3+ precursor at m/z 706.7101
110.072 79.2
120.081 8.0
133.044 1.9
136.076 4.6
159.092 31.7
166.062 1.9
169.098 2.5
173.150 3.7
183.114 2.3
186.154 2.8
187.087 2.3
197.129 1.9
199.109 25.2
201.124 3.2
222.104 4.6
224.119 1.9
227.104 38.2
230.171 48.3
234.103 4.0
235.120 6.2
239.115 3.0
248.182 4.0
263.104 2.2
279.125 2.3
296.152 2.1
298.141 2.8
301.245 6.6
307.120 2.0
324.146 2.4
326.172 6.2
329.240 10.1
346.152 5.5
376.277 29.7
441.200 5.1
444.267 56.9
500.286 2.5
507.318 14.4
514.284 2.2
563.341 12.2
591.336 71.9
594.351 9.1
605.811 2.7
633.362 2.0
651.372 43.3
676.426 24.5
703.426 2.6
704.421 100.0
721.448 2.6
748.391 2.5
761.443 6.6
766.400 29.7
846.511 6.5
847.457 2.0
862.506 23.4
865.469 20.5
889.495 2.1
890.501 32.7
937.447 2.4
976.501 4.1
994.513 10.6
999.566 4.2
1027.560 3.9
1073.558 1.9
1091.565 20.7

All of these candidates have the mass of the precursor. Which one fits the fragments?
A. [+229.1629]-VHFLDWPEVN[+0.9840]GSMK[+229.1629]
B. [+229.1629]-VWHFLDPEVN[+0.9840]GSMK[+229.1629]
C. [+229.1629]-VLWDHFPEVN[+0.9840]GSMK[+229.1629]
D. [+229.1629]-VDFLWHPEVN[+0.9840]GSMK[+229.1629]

(D)

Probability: 99%
Annotated peaks: 110.072 imm(H), 120.081 imm(F), 159.092 imm(W), 199.109 PE-CO internal, 227.104 PE internal, 230.171 cleaved tag, 235.120 HP internal, 263.104 DF internal, 296.152 WH-CO internal, 301.245 a1, 324.146 WH internal, 326.172 PEV internal, 329.240 b1, 376.277 y1, 441.200 PEVN[+0.9840] internal, 444.267 b2, 507.318 y2, 514.284 b6++, 563.341 a3, 591.336 b3, 594.351 y3, 605.811 y9-H2O++, 633.362 y4-H2O, 651.372 y4, 676.426 a4, 704.421 b4, 748.391 y5-H2O, 766.400 y5, 847.457 y6-H2O, 862.506 a5, 865.469 y6, 890.501 b5, 976.501 y7-H2O, 994.513 y7, 999.566 a6, 1027.560 b6, 1073.558 y8-H2O, 1091.565 y8